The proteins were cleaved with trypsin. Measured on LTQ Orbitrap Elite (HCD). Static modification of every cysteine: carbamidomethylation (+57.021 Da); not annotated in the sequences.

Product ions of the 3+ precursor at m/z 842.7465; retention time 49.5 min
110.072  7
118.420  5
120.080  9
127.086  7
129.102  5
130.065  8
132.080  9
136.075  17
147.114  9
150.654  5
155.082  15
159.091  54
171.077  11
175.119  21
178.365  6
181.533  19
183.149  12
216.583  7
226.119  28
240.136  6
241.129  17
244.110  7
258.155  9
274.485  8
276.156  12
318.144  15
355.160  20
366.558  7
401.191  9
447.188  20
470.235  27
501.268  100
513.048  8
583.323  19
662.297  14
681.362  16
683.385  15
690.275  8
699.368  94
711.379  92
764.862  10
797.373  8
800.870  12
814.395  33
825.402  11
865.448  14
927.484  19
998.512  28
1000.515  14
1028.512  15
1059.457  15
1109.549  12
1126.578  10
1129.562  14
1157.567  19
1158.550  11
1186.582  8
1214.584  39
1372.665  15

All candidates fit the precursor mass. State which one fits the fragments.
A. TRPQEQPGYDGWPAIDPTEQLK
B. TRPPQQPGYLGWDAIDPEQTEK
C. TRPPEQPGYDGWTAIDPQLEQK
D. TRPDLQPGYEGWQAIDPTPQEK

D, that is, TRPDLQPGYEGWQAIDPTPQEK. The b and y ion matches total 2 for A, 3 for B, 2 for C and 17 for D.

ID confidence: confident
What each peak is: [(147.11, "y(1)+"), (276.16, "y(2)+"), (501.27, "y(4)+"), (699.37, "y(6)+"), (814.40, "y(7)+"), (927.48, "y(8)+"), (998.51, "y(9)+"), (1126.58, "y(10)+"), (258.16, "b(2)+"), (470.24, "b(4)+"), (583.32, "b(5)+"), (711.38, "b(6)+"), (865.45, "b(8)+"), (1028.51, "b(9)+"), (1157.57, "b(10)+"), (1214.58, "b(11)+"), (764.86, "b(13)++"), (129.10, "y(1)-H2O+"), (681.36, "y(6)-H2O+"), (797.37, "y(7)-NH3+"), (1109.55, "y(10)-NH3+"), (241.13, "b(2)-NH3+"), (683.39, "a(6)+"), (1129.56, "a(10)+"), (1186.58, "a(11)+"), (127.09, "internal PG-CO"), (155.08, "internal PG"), (226.12, "internal QP"), (244.11, "internal GW"), (318.14, "internal PGY"), (355.16, "internal PQE"), (447.19, "internal PGYE"), (136.08, "Y immonium"), (159.09, "W immonium")]